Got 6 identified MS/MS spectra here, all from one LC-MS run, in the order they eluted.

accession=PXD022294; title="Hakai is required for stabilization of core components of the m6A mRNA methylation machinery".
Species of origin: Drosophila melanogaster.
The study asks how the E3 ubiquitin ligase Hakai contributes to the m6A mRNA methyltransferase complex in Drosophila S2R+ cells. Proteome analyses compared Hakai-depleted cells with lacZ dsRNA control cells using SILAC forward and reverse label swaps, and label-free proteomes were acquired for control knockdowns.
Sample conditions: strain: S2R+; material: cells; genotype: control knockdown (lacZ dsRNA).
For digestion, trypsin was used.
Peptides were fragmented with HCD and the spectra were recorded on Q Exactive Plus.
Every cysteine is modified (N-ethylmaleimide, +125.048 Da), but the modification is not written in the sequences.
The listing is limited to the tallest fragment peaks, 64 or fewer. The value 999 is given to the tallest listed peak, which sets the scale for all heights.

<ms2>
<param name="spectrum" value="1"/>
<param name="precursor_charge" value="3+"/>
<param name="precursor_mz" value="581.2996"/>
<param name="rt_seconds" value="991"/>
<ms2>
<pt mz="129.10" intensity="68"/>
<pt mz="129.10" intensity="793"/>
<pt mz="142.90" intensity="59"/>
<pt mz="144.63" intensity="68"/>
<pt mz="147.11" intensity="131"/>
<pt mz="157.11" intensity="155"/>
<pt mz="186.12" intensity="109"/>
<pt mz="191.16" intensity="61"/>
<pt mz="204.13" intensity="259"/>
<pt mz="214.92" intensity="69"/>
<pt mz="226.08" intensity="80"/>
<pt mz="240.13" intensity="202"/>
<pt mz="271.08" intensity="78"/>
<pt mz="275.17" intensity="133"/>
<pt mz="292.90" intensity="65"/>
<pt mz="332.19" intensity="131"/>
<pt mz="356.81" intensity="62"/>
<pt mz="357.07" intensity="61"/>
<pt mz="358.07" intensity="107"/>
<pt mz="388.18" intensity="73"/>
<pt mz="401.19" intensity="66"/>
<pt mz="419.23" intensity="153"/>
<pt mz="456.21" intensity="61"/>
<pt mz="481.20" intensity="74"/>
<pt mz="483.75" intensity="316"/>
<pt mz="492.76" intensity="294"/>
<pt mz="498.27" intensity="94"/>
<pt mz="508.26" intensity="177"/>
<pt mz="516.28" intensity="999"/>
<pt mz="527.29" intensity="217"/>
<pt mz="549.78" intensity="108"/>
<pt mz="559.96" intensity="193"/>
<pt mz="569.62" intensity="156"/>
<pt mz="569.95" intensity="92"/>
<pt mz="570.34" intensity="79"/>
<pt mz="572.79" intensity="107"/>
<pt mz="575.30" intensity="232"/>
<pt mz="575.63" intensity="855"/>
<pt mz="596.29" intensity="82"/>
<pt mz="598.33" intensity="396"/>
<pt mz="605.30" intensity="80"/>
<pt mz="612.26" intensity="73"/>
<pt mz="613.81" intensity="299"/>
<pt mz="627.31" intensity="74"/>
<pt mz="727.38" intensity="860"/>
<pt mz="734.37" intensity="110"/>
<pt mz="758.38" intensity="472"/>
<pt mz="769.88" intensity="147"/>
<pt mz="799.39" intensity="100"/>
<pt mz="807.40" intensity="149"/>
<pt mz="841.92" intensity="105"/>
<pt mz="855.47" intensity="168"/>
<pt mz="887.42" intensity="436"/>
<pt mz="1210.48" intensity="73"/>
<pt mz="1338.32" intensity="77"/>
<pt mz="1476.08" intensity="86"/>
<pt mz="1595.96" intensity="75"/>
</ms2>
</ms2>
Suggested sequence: RPSSVAEKENQPSGAGK
P(correct): 99%
Intensity explained: 76%; Order taken from the database: R1-V5
Annotation: 129.10 (y1-H2O), 147.11 (y1), 186.12 (y2-H2O), 204.13 (y2), 275.17 (y3), 332.19 (y4), 419.23 (y5), 483.75 (b9-H2O^2), 492.76 (b9^2), 498.27 (y6-H2O), 508.26 (y10^2), 516.28 (y6), 527.29 (b5), 549.78 (b10^2), 570.34 (a6), 572.79 (y11^2), 575.30 (p-H2O^3), 575.63 (p-NH3^3), 598.33 (b6), 605.30 (b11-NH3^2), 613.81 (b11^2), 627.31 (y7-NH3), 727.38 (b7), 734.37 (b14^2), 758.38 (y8), 769.88 (b15^2), 855.47 (b8), 887.42 (y9)

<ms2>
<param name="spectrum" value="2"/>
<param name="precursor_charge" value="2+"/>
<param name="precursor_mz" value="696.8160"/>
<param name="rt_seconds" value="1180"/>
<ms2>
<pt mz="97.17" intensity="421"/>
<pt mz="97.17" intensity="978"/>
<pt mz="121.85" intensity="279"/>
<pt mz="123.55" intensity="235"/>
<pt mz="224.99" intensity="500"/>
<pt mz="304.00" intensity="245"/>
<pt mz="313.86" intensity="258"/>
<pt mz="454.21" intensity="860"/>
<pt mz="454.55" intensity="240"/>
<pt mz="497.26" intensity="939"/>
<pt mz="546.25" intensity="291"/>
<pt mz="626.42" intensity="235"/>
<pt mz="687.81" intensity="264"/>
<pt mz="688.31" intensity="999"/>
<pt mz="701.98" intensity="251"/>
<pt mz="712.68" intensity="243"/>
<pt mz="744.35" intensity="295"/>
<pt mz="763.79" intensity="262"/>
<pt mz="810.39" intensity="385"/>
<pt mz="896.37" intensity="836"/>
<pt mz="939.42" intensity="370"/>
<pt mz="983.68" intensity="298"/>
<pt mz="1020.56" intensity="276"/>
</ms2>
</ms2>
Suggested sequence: [Gln->pyro-Glu]-QRADETPDQHGR
P(correct): 90%
Intensity explained: 47%; Order taken from the database: Q1-D4, T6-D8, Q9-R12
Annotation: 454.21 (b4), 497.26 (y4), 687.81 (p-H2O^2), 688.31 (p-NH3^2), 810.39 (y7), 896.37 (b8), 939.42 (y8)

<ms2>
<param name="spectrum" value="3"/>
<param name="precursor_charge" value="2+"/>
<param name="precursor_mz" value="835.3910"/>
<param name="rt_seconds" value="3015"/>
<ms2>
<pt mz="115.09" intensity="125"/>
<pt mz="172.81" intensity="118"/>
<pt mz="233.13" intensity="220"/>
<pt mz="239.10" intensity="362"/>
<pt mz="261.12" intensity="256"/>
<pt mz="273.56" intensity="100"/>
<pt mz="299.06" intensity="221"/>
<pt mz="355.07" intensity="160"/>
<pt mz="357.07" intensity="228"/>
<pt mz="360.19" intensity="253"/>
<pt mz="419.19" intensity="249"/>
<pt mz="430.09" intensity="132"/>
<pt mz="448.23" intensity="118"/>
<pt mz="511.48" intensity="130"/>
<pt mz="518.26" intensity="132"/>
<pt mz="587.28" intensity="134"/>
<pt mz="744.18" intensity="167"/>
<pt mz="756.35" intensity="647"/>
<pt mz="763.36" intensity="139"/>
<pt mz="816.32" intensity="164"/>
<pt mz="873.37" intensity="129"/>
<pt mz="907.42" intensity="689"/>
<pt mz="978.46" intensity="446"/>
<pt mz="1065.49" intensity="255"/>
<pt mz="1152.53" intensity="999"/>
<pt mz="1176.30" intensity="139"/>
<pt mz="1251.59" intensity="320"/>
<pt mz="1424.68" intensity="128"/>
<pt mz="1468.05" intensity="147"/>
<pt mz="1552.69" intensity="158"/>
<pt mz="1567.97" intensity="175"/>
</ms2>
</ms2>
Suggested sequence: ASPYVSSAGSSSSGAGAAR
P(correct): 90%
Intensity explained: 62%; Order taken from the database: A1-S2, P3-Y4, G9-S10, S11-R19
Annotation: 233.13 (internal-PY-CO), 261.12 (internal-PY), 360.19 (internal-PYV), 419.19 (b4), 518.26 (b5), 587.28 (b6-H2O), 756.35 (y17^2), 763.36 (b8), 907.42 (b10), 978.46 (y12), 1065.49 (y13), 1152.53 (y14), 1251.59 (y15)

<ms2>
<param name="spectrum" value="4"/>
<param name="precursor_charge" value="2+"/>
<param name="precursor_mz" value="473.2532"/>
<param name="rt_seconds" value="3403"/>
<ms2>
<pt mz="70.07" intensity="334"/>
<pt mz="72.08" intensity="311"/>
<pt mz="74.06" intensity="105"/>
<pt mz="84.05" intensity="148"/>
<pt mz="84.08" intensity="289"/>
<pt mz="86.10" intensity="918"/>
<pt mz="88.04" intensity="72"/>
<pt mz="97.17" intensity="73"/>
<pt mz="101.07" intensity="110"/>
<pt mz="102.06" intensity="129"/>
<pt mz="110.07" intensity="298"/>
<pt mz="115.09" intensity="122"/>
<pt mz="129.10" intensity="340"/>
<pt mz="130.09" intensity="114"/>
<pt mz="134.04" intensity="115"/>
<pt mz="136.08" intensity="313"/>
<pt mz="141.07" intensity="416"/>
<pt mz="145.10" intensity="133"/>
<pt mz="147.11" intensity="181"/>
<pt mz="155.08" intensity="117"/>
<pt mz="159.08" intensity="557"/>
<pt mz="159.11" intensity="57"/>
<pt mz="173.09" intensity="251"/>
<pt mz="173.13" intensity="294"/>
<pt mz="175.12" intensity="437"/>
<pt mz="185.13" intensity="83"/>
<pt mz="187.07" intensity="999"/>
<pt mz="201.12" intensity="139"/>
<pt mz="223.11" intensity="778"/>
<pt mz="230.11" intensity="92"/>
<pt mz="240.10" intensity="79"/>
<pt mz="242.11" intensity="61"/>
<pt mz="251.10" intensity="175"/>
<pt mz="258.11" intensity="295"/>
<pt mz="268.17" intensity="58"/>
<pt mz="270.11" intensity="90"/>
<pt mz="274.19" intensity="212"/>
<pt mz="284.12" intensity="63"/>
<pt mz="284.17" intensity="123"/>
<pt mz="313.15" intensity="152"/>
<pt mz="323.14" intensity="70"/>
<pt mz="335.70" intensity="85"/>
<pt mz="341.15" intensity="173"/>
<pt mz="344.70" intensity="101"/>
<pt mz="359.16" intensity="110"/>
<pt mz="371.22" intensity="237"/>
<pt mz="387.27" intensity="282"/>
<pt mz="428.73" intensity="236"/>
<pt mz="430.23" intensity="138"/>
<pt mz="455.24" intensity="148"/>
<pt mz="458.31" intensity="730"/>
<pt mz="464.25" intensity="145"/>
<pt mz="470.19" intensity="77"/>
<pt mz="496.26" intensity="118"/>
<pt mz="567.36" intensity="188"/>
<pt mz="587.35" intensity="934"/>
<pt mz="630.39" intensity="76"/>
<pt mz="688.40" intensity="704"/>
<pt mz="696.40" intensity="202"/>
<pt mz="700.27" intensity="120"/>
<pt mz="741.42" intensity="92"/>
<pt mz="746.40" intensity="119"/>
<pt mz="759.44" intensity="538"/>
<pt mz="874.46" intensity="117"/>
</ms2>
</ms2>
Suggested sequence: ADATEAIVR
P(correct): 99%
Intensity explained: 62%; Order taken from the database: none
Annotation: 72.08 (Imm-V), 74.06 (Imm-T), 84.05 (Imm-E-H2O), 86.10 (Imm-L/I), 88.04 (Imm-D), 102.06 (Imm-E), 145.10 (internal-AT-CO), 155.08 (internal-AT-H2O), 159.08 (a2), 173.09 (internal-AT), 175.12 (y1), 185.13 (internal-AI), 187.07 (b2), 230.11 (a3), 240.10 (b3-H2O), 258.11 (b3), 274.19 (y2), 335.70 (y6-H2O^2), 341.15 (b4-H2O), 344.70 (y6^2), 359.16 (b4), 371.22 (y7-H2O^2), 387.27 (y3), 428.73 (y8-H2O^2), 458.31 (y4), 464.25 (p-H2O^2), 470.19 (b5-H2O), 587.35 (y5), 688.40 (y6), 741.42 (y7-H2O), 759.44 (y7), 874.46 (y8)

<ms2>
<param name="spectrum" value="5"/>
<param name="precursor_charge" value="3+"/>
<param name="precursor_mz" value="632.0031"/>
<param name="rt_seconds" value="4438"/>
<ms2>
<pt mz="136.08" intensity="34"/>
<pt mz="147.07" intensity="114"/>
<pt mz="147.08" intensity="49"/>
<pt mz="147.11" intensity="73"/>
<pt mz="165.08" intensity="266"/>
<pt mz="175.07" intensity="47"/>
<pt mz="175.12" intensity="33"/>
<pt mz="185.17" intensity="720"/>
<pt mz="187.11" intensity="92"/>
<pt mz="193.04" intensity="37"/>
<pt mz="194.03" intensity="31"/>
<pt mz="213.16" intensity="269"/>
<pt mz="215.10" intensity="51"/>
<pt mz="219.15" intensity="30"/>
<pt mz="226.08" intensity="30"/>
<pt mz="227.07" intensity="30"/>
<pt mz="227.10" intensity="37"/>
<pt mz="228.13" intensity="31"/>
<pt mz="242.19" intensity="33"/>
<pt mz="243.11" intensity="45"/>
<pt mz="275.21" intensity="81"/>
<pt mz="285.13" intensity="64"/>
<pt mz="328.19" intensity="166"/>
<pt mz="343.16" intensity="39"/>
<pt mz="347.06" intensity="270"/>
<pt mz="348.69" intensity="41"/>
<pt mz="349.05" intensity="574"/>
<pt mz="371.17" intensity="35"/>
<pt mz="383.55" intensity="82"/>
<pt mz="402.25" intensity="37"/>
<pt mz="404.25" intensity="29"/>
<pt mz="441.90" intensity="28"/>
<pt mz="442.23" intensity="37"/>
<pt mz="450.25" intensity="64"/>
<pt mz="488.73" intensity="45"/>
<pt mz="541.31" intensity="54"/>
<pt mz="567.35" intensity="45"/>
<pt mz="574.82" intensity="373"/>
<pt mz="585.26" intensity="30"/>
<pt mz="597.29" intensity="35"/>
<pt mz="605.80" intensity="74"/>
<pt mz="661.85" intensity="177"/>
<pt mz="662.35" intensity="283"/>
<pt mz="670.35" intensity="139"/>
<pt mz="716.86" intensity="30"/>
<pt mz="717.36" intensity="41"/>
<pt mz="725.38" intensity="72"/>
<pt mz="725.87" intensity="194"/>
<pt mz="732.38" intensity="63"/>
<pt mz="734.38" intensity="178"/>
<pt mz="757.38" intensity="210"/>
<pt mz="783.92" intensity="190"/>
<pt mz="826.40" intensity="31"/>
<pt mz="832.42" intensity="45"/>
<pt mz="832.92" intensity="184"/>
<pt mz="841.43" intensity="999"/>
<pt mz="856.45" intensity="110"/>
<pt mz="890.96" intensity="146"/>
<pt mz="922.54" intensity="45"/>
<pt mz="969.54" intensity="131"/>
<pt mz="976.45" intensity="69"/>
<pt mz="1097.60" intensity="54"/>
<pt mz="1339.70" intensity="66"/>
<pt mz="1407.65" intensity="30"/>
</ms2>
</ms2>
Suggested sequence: LVDVQNQQLVSEHEKK
P(correct): 99%
Intensity explained: 57%; Order taken from the database: N6-Q7
Annotation: 147.11 (y1), 185.17 (a2), 187.11 (internal-VS), 213.16 (b2), 215.10 (internal-VD), 228.13 (internal-VQ), 243.11 (internal-QN), 275.21 (y2), 328.19 (b3), 343.16 (internal-DVQ), 371.17 (internal-QNQ), 404.25 (y3), 442.23 (internal-VDVQ), 541.31 (y4), 670.35 (y5), 725.38 (y12-H2O^2), 725.87 (y12-NH3^2), 734.38 (y12^2), 757.38 (y6), 783.92 (y13^2), 832.42 (y14-H2O^2), 832.92 (y14-NH3^2), 841.43 (y14^2), 856.45 (y7), 890.96 (y15^2), 969.54 (y8), 1097.60 (y9), 1339.70 (y11)

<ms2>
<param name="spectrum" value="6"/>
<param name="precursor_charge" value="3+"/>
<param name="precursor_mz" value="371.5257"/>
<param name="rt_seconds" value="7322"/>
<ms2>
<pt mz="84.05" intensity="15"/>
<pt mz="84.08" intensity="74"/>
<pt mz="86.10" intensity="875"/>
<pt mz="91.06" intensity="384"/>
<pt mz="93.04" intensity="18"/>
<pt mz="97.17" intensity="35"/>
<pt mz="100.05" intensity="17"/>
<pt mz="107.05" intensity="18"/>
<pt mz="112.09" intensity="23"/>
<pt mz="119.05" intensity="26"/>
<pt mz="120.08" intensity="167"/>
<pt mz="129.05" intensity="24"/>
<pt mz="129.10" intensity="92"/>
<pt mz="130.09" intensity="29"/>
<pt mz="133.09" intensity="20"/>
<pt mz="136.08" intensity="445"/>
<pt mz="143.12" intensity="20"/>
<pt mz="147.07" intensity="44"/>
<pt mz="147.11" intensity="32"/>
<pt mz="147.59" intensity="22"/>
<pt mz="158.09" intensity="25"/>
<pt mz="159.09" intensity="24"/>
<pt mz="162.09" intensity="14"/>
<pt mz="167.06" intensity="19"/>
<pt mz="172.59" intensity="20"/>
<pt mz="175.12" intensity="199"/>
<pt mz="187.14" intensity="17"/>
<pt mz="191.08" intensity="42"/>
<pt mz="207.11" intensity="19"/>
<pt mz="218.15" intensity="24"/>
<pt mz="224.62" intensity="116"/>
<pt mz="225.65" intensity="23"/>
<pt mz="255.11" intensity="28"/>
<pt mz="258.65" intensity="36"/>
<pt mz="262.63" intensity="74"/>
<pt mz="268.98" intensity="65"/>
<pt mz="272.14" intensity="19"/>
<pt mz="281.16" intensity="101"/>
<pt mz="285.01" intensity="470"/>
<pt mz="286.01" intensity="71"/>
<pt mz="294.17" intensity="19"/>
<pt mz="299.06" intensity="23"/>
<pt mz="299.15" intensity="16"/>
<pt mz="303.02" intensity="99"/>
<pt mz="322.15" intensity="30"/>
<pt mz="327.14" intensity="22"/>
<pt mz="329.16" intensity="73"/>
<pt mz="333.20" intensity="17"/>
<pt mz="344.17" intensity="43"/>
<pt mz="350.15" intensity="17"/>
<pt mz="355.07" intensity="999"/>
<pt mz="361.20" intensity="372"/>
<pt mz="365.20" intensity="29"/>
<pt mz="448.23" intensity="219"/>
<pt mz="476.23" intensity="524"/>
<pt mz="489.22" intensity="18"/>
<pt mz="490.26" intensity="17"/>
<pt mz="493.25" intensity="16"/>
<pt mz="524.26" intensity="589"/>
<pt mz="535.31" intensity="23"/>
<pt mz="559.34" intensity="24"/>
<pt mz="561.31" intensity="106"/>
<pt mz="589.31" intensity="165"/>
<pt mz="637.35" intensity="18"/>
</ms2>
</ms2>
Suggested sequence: DRGFIYWR
P(correct): 99%
Intensity explained: 56%; Order taken from the database: D1-R2
Annotation: 86.10 (Imm-L/I), 112.09 (Imm-R-NH3), 120.08 (Imm-F), 136.08 (Imm-Y), 158.09 (y1-NH3), 159.09 (Imm-W), 172.59 (y2-NH3^2), 175.12 (y1), 255.11 (b2-NH3), 262.63 (y3^2), 272.14 (b2), 322.15 (internal-YW-CO), 329.16 (b3), 344.17 (y2-NH3), 350.15 (internal-YW), 361.20 (y2), 448.23 (a4), 476.23 (b4), 524.26 (y3), 561.31 (a5), 589.31 (b5), 637.35 (y4)